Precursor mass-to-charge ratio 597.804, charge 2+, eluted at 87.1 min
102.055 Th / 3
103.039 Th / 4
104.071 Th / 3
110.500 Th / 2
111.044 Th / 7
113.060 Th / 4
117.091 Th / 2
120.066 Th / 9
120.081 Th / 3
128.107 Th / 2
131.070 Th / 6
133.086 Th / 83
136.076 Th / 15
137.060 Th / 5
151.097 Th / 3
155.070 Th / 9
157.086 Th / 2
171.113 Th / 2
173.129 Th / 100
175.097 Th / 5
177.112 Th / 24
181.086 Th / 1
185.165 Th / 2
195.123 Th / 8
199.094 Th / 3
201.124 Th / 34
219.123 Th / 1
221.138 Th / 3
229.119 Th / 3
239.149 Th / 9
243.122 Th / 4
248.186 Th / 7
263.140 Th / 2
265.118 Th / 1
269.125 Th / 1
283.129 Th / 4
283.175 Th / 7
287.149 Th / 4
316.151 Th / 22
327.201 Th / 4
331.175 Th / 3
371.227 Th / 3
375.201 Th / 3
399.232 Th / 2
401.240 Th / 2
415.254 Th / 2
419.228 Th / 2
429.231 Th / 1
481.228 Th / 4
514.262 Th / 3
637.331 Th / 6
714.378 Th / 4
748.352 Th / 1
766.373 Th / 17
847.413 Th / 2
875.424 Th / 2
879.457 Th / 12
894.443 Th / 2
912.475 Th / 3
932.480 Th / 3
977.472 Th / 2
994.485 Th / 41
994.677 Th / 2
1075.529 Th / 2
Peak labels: 102.055 y_1-H2O, 120.066 y_1, 136.076 immonium Y, 173.129 a_2, 201.124 b_2, 229.119 internal LD, 265.118 y_2-H2O, 283.129 y_2, 316.151 b_3, 399.232 internal IER, 401.240 a_4, 429.231 b_4, 481.228 y_4, 514.262 internal DIER, 637.331 y_5, 714.378 b_6, 766.373 y_6, 879.457 y_7, 912.475 b_8, 994.485 y_8
ID: SLDIERPTYT
Est. probability: 0.99
Close rivals: nothing close
Share of listed intensity explained: 53%; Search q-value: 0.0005; Cleavage: one end was not made by the enzyme

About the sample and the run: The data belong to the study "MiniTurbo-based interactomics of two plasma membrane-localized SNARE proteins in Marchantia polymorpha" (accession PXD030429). Species of origin: Marchantia polymorpha. Digested with trypsin. Instrument used: Q Exactive. Fragmentation used: HCD.